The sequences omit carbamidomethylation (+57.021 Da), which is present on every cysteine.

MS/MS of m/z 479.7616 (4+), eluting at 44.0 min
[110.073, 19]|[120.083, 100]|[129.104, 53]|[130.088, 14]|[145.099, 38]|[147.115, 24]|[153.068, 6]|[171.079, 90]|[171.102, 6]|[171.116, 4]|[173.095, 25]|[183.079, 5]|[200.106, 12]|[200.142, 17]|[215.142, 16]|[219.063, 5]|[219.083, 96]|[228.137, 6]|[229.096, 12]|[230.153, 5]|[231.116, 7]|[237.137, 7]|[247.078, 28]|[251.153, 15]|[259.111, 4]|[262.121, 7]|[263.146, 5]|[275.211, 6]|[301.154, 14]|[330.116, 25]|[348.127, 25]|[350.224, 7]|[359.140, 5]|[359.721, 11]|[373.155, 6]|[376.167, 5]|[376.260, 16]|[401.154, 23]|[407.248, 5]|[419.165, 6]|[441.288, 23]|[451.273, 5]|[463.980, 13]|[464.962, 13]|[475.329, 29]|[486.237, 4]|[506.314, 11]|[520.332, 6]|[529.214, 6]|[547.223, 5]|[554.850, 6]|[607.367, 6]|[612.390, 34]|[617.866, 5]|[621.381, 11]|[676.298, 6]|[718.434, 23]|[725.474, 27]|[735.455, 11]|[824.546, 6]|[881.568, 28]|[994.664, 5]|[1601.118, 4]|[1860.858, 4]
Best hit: DMTAQFNNLGVLHVTKK (confidence 0.99)
Modified residues: none
Monoisotopic mass: 1914.9986 Da
Precursor mass error: +9.8 ppm
Explained intensity: 73%
Cleavages seen: 13 of 16
Protein's organism: Homo sapiens
Precursor neutral mass: 1915.017 Da
Residues the ladder does not order: D1-M2, F6-N7, N8-L9
Assigned peaks:
[110.073, 19] = imm. H|[120.083, 100] = imm. F|[129.104, 53] = y1-H2O|[130.088, 14] = y1-NH3|[145.099, 38] = internal-TA-CO|[147.115, 24] = y1|[153.068, 6] = none|[171.079, 90] = none|[171.102, 6] = none|[171.116, 4] = internal-LG|[173.095, 25] = internal-TA|[183.079, 5] = none|[200.106, 12] = internal-AQ|[200.142, 17] = internal-NL-CO|[215.142, 16] = none|[219.063, 5] = none|[219.083, 96] = a2|[228.137, 6] = internal-NL|[229.096, 12] = internal-NN|[230.153, 5] = internal-TK|[231.116, 7] = none|[237.137, 7] = internal-HV|[247.078, 28] = b2|[251.153, 15] = internal-LH|[259.111, 4] = none|[262.121, 7] = internal-FN|[263.146, 5] = none|[275.211, 6] = y2|[301.154, 14] = internal-TAQ|[330.116, 25] = b3-H2O|[348.127, 25] = b3|[350.224, 7] = internal-VLH|[359.140, 5] = none|[359.721, 11] = none|[373.155, 6] = none|[376.167, 5] = internal-FNN|[376.260, 16] = y3|[401.154, 23] = b4-H2O|[407.248, 5] = internal-GVLH|[419.165, 6] = b4|[441.288, 23] = y8(2+)|[451.273, 5] = internal-LHVT|[463.980, 13] = none|[464.962, 13] = none|[475.329, 29] = y4|[486.237, 4] = none|[506.314, 11] = none|[520.332, 6] = none|[529.214, 6] = b5-H2O|[547.223, 5] = b5|[554.850, 6] = y10(2+)|[607.367, 6] = none|[612.390, 34] = y5|[617.866, 5] = none|[621.381, 11] = none|[676.298, 6] = none|[718.434, 23] = none|[725.474, 27] = y6|[735.455, 11] = none|[824.546, 6] = y7|[881.568, 28] = y8|[994.664, 5] = none|[1601.118, 4] = none|[1860.858, 4] = none

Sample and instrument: Sample origin: Homo sapiens. Digestion protease: trypsin. The spectra were recorded with HCD fragmentation.